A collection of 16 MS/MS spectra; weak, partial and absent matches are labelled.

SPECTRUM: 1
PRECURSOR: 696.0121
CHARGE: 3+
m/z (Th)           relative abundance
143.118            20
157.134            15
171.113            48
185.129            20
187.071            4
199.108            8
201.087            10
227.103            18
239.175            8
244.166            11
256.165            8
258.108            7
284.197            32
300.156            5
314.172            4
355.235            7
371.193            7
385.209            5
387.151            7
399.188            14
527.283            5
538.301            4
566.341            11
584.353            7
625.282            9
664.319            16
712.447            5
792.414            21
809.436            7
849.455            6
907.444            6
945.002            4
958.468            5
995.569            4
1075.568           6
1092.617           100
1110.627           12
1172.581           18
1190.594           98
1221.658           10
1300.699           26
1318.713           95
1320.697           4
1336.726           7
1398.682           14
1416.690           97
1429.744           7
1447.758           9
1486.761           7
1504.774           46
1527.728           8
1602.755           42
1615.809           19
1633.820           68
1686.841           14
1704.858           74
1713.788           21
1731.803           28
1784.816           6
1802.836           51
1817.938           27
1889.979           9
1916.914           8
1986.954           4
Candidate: VALAEGEPEPSVDKPRS(ph)PK (prob. 0.85)
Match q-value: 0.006
Species: Trichoplusia ni
Neutral mass: 2085.014 Da
Fragment annotation:
- 244.166: y2
- 664.319: y5
- 792.414: y6
- 907.444: y7
- 1190.594: y10
- 1416.690: y12
- 1602.755: y14
- 1731.803: y15
- 1802.836: y16
- 958.468: y17 2+
- 1986.954: y18
- 171.113: b2
- 284.197: b3
- 355.235: b4
- 566.341: y5-H3PO4
- 995.569: y9-H3PO4
- 1092.617: y10-H3PO4
- 1172.581: y10-H2O
- 1221.658: y11-H3PO4
- 1318.713: y12-H3PO4
- 1398.682: y12-H2O
- 1447.758: y13-H3PO4
- 1527.728: y13-H2O
- 1504.774: y14-H3PO4
- 1633.820: y15-H3PO4
- 1713.788: y15-H2O
- 1704.858: y16-H3PO4
- 1784.816: y16-H2O
- 1817.938: y17-H3PO4
- 945.002: y18-H3PO4 2+
- 143.118: a2
- 157.134: AL-CO internal
- 185.129: AL internal
- 187.071: EG internal
- 199.108: EP-CO internal
- 201.087: AE internal
- 227.103: EP internal
- 256.165: ALA internal
- 258.108: AEG internal
- 314.172: LAE internal
- 371.193: LAEG internal
- 385.209: ALAE internal
- 387.151: AEGE internal
- 399.188: PSVD internal
- 527.283: PSVDK internal
- 625.282: PEPSVD internal

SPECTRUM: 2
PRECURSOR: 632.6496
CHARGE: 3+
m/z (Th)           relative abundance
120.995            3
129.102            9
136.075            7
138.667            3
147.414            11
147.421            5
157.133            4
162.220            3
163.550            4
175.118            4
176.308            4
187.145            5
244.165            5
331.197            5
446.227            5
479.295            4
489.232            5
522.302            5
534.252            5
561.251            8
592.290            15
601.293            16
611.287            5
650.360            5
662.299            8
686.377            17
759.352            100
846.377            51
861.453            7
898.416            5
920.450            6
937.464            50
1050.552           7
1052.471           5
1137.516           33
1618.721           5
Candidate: ALSHLQETGISPTDDSPK (prob. 0.99)
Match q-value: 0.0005
Species: Trichoplusia ni
Neutral mass: 1894.927 Da
Fragment annotation:
- 244.165: y2
- 331.197: y3
- 446.227: y4
- 561.251: y5
- 662.299: y6
- 759.352: y7
- 846.377: y8
- 522.302: b5
- 650.360: b6
- 937.464: b9
- 1050.552: b10
- 129.102: y1-H2O
- 920.450: b9-NH3
- 157.133: a2

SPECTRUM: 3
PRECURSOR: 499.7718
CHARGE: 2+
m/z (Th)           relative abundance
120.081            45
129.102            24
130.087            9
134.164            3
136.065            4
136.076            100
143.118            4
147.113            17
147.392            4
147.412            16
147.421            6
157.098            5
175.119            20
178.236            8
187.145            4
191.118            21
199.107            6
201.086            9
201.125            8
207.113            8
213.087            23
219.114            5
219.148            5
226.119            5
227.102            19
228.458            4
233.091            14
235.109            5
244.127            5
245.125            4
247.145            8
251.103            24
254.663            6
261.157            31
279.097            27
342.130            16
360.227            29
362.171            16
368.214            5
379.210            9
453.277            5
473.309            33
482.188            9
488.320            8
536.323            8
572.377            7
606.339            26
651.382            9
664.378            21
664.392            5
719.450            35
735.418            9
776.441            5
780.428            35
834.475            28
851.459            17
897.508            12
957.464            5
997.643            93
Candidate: YDFVLVNK at M+1 (prob. 0.99)
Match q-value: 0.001
Neutral mass: 997.529 Da (M+1 peak)
Fragment annotation:
- 147.113: y1
- 261.157: y2
- 360.227: y3
- 473.309: y4
- 572.377: y5
- 719.450: y6
- 834.475: y7
- 279.097: b2
- 129.102: y1-H2O
- 130.087: y1-NH3
- 244.127: y2-NH3
- 251.103: a2
- 219.148: FV-CO internal
- 247.145: FV internal
- 362.171: DFV internal
- 120.081: imm. F
- 136.076: imm. Y

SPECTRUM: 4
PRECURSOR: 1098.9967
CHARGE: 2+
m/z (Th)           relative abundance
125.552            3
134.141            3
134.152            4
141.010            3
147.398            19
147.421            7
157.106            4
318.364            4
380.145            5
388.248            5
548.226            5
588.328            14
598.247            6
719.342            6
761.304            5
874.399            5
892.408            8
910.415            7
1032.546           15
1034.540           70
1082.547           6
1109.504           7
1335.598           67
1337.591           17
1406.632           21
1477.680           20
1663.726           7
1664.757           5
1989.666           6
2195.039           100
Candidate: SLGSSTGEAAPEENYDYHLR at M+1 (prob. 0.90)
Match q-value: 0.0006
Species: Trichoplusia ni
Neutral mass: 2195.979 Da (M+1 peak)
Fragment annotation:
- 588.328: y4
- 1109.504: y8
- 1335.598: y10
- 1406.632: y11
- 1477.680: y12
- 1663.726: y14

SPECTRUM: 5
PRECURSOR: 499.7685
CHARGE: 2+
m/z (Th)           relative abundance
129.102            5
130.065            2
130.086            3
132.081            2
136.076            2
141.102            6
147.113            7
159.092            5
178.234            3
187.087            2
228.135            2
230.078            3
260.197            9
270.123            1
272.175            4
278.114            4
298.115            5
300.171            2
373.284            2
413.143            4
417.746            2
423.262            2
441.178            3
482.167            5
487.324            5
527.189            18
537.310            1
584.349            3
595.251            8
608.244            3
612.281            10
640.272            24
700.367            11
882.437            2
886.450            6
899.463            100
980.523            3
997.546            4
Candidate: VQWDN(-nh3)ILK (prob. 0.15); alternatively VQ(-nh3)WDNILK (prob. 0.15)
These differ only in where the modification sits.
Neutral mass: 997.522 Da
Fragment annotation under the best match:
- 147.113: y1
- 260.197: y2
- 373.284: y3
- 899.463: y7
- 228.135: b2
- 129.102: y1-H2O
- 130.086: y1-NH3
- 882.437: y7-NH3
- 608.244: b5-H2O
- 527.189: QWDN(-nh3) internal
- 159.092: imm. W

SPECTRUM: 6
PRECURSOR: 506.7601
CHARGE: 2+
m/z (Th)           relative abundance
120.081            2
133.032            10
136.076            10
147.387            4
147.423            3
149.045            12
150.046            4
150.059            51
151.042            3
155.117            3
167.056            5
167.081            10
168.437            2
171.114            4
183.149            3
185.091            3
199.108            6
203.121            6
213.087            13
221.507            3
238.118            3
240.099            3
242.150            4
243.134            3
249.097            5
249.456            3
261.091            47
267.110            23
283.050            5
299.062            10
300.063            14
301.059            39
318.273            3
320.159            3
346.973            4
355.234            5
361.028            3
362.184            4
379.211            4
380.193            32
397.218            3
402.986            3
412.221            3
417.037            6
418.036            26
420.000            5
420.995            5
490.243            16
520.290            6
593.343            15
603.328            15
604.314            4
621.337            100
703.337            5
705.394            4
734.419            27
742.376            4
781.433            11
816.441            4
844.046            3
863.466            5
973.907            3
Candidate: EHIQLLEM (prob. 0.98)
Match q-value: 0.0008
Neutral mass: 1011.506 Da
Fragment annotation:
- 150.059: y1
- 267.110: b2
- 380.193: b3
- 621.337: b5
- 734.419: b6
- 863.466: b7
- 261.091: y2-H2O
- 249.097: b2-H2O
- 362.184: b3-H2O
- 490.243: b4-H2O
- 603.328: b5-H2O
- 604.314: b5-NH3
- 593.343: a5
- 242.150: IQ internal
- 243.134: LE internal
- 355.234: IQL internal
- 379.211: HIQ internal

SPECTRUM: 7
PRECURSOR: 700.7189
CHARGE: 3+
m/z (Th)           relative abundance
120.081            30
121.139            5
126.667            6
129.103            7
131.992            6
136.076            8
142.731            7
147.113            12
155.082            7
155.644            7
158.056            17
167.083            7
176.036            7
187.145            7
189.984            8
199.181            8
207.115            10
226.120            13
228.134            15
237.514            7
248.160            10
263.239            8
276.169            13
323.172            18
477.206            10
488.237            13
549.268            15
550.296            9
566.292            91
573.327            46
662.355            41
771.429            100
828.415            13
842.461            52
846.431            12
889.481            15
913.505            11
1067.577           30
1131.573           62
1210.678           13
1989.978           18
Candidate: VQPPQPEIPSLAAPTPIDTK at M+1 (prob. 0.90)
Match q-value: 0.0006
Neutral mass: 2099.135 Da (M+1 peak)
Fragment annotation:
- 147.113: y1
- 248.160: y2
- 573.327: y5
- 771.429: y7
- 842.461: y8
- 913.505: y9
- 1210.678: y12
- 228.134: b2
- 550.296: b5
- 889.481: b8
- 129.103: y1-H2O
- 323.172: QPP internal
- 549.268: PPQPE internal
- 662.355: PPQPEI internal

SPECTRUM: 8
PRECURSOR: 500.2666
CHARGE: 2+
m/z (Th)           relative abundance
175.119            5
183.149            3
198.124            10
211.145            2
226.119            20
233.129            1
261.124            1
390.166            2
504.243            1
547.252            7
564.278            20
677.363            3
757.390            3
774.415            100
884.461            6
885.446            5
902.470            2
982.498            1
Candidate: PQPLPYER (prob. 0.99)
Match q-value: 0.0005
Species: Trichoplusia ni
Neutral mass: 998.519 Da
Fragment annotation:
- 175.119: y1
- 564.278: y4
- 677.363: y5
- 774.415: y6
- 902.470: y7
- 226.119: b2
- 547.252: y4-NH3
- 757.390: y6-NH3
- 884.461: y7-H2O
- 885.446: y7-NH3
- 198.124: a2
- 183.149: PL-CO internal
- 211.145: PL internal
- 233.129: PY-CO internal
- 261.124: PY internal
- 390.166: PYE internal

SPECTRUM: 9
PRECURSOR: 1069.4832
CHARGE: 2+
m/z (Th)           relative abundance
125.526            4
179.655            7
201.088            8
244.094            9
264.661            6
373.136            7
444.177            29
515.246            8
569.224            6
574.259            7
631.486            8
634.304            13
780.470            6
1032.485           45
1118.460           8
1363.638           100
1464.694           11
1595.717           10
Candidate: AEQDVMTPSFPDSVSEGDVK (prob. 0.90)
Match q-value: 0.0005
Species: Trichoplusia ni
Neutral mass: 2136.952 Da
Fragment annotation:
- 634.304: y6
- 1032.485: y10
- 1363.638: y13
- 1464.694: y14
- 1595.717: y15
- 201.088: b2
- 444.177: b4
- 244.094: QD internal
- 373.136: EQD internal

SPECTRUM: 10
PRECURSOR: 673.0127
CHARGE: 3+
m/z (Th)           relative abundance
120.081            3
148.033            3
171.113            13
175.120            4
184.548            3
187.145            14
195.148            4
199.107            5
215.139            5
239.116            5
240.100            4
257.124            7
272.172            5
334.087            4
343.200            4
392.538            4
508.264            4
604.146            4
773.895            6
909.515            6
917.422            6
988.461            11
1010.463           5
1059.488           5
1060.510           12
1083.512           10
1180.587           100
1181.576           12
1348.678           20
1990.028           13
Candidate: TLQQPTPAPPVHQN(deam)QFGR (prob. 0.70); alternatively TLQQPTPAPPVHQ(deam)NQFGR (prob. 0.10); alternatively TLQQPTPAPPVHQNQ(deam)FGR (prob. 0.10)
These differ only in where the modification sits.
Species: Trichoplusia ni
Neutral mass: 2016.016 Da
Fragment annotation under the best match:
- 175.120: y1
- 1180.587: y10
- 1348.678: y12
- 773.895: y14 2+
- 215.139: b2
- 343.200: b3
- 187.145: a2
- 171.113: PT-CO internal
- 199.107: PT internal
- 257.124: QQ internal
- 120.081: imm. F

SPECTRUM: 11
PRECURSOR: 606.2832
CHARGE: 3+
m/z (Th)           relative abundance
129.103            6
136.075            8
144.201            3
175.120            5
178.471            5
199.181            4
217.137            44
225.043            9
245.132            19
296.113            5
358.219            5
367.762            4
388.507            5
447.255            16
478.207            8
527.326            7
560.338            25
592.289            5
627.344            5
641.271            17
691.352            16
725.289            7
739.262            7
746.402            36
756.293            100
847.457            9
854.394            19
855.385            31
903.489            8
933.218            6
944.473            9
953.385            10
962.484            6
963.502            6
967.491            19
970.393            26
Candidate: (carb)-RYDYDVDTGEISNVK (prob. 0.85)
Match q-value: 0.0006
Species: Trichoplusia ni
Neutral mass: 1815.828 Da
Fragment annotation:
- 447.255: y4
- 560.338: y5
- 746.402: y7
- 847.457: y8
- 962.484: y9
- 478.207: b3
- 641.271: b4
- 756.293: b5
- 970.393: b7
- 129.103: y1-H2O
- 944.473: y9-H2O
- 739.262: b5-NH3
- 136.075: imm. Y

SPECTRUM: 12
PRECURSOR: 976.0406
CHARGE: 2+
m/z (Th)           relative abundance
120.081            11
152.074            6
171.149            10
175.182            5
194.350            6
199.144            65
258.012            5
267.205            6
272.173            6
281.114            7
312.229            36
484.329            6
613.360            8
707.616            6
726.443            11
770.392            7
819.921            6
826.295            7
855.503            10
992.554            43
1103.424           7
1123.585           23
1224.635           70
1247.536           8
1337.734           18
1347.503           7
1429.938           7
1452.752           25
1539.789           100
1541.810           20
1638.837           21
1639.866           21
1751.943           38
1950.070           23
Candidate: VVLVSDLTMHELEVLPR at M+1 (prob. 0.99)
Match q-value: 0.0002
Neutral mass: 1950.067 Da (M+1 peak)
Fragment annotation:
- 272.173: y2
- 484.329: y4
- 855.503: y7
- 992.554: y8
- 1123.585: y9
- 1452.752: y12
- 1539.789: y13
- 770.392: y13 2+
- 1638.837: y14
- 819.921: y14 2+
- 1751.943: y15
- 199.144: b2
- 312.229: b3
- 613.360: b6
- 726.443: b7
- 1224.635: b11
- 1337.734: b12
- 171.149: a2
- 1950.070: prec

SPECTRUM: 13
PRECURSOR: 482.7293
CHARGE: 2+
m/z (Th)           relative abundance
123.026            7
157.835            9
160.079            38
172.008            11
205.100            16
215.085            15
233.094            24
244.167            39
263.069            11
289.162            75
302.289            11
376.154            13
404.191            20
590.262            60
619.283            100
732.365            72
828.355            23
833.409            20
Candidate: MTISQN(deam)NR (prob. 0.98)
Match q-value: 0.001
Species: Trichoplusia ni
Neutral mass: 963.444 Da
Fragment annotation:
- 289.162: y2
- 404.191: y3
- 619.283: y5
- 732.365: y6
- 833.409: y7
- 233.094: b2
- 215.085: b2-H2O
- 205.100: a2

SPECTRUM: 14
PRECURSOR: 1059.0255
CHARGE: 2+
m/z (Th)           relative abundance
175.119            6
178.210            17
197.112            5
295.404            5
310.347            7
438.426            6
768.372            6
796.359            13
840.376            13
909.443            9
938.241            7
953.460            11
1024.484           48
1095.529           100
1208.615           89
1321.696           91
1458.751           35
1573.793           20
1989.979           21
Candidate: IGAQSSN(deam)HLIAAIYNEQMR (prob. 0.90)
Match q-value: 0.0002
Species: Trichoplusia ni
Neutral mass: 2116.036 Da
Fragment annotation:
- 175.119: y1
- 840.376: y6
- 953.460: y7
- 1024.484: y8
- 1095.529: y9
- 1208.615: y10
- 1321.696: y11
- 1458.751: y12
- 1573.793: y13
- 796.359: b8
- 909.443: b9

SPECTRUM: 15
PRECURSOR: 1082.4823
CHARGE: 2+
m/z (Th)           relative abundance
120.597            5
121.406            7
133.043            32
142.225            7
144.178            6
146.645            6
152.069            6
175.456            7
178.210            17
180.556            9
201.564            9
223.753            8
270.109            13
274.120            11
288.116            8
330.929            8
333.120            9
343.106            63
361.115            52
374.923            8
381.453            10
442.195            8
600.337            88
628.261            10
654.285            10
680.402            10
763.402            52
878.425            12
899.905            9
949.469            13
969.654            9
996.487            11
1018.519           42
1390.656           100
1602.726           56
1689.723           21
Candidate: EAC(cam)LSPDPTNEADYPENIK at M+1 (prob. 0.90)
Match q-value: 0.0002
Species: Trichoplusia ni
Neutral mass: 2162.950 Da (M+1 peak)
Fragment annotation:
- 600.337: y5
- 763.402: y6
- 878.425: y7
- 949.469: y8
- 1390.656: y12
- 1602.726: y14
- 361.115: b3
- 343.106: b3-H2O
- 333.120: a3
- 274.120: C(cam)L internal
- 442.195: PTNE internal
- 628.261: PTNEAD internal
- 133.043: imm. C(cam)

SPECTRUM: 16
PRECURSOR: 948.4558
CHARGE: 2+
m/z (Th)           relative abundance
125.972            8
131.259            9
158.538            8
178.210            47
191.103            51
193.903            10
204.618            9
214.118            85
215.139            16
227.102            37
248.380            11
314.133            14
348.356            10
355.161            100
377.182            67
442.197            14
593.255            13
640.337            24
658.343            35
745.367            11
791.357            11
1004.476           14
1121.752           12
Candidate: VNYLGEDNVFSPEQLTA (prob. 0.50); alternatively VNYLGEDNVFSPEQITA (prob. 0.40)
I/L variants: identical fragment masses.
Neutral mass: 1894.897 Da
Fragment annotation under the best match:
- 191.103: y2
- 658.343: y6
- 745.367: y7
- 214.118: b2
- 377.182: b3
- 791.357: b7
- 1004.476: b9
- 640.337: y6-H2O
- 215.139: LT internal
- 227.102: PE internal
- 314.133: SPE internal
- 355.161: PEQ internal

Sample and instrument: Species in the dataset: Spodoptera frugiperda and Trichoplusia ni. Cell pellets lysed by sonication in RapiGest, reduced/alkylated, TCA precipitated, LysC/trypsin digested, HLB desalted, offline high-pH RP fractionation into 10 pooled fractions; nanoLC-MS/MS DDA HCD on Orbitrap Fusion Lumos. enzyme=trypsin. Where isotope peaks gave a fragment's charge, it was converted to its singly charged m/z.